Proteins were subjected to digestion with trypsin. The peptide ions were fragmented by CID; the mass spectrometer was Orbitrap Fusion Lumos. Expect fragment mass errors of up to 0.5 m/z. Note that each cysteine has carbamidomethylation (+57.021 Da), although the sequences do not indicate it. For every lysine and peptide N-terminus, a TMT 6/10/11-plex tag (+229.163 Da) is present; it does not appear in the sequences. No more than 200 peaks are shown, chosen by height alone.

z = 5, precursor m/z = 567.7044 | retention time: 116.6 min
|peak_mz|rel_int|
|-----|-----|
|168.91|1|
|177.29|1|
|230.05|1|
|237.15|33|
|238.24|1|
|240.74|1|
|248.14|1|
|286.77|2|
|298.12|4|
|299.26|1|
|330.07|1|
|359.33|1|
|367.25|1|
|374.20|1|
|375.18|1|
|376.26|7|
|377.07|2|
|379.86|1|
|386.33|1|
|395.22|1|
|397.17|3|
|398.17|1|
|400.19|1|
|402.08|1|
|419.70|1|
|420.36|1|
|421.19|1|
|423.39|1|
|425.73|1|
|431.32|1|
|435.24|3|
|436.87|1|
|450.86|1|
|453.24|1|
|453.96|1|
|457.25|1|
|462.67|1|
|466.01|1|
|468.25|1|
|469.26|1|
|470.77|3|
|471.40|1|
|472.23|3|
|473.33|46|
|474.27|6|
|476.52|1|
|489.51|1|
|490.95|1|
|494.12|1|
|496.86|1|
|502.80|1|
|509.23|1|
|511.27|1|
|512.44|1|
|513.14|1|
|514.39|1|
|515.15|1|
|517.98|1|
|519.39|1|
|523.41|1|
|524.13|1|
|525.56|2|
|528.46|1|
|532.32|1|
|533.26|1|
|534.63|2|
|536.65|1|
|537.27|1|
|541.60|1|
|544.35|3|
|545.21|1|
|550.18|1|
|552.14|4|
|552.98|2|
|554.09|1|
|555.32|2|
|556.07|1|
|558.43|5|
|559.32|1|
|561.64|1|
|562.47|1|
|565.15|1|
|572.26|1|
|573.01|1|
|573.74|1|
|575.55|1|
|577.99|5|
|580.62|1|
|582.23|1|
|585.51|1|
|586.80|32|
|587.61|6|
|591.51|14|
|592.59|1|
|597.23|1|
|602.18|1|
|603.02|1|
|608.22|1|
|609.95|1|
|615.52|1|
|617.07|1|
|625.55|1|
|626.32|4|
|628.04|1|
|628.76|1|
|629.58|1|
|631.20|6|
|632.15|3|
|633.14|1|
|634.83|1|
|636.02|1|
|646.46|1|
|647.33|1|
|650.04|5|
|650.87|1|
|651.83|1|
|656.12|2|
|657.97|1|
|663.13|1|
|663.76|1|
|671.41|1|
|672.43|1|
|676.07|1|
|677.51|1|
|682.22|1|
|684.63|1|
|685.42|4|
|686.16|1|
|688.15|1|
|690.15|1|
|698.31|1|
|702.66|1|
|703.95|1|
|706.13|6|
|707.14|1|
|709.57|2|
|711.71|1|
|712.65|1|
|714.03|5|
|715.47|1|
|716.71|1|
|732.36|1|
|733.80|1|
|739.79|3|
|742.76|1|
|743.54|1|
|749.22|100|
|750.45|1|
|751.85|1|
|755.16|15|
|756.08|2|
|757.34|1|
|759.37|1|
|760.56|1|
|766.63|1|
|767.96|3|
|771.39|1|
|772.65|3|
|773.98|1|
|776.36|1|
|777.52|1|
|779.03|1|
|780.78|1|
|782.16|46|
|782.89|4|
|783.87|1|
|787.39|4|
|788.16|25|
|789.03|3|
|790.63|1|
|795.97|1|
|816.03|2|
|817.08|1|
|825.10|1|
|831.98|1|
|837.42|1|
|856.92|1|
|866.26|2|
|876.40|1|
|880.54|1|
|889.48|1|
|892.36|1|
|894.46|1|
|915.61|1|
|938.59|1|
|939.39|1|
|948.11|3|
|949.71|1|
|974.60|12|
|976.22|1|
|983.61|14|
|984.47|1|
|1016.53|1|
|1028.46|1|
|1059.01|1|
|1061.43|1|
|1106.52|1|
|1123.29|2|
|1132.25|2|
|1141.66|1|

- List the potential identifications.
  LNDGHFM[Oxidation]PVLGFGTYAPAEVPK
Confidence in the match: firm, 99%

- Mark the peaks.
  237.15 y2++, 376.26 y1, 377.07 y1 M+1, 435.24 y6++, 470.77 y7++, 473.33 y2, 474.27 y2 M+1, 544.35 a3, 685.42 b10++, 714.03 b11++, 749.22 y19-H2O+++ or b5-NH3, 755.16 y19+++, 772.65 y5, 816.03 b13++, 948.11 b15++, 974.60 b16-H2O++, 983.61 b16++

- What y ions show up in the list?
  y1, y2, y5, y6, y7 and y19.

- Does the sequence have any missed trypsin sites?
  Zero missed sites.

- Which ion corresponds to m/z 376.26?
  The peak at m/z 376.26 comes from y1, that is, the last residue (K), charge 1+.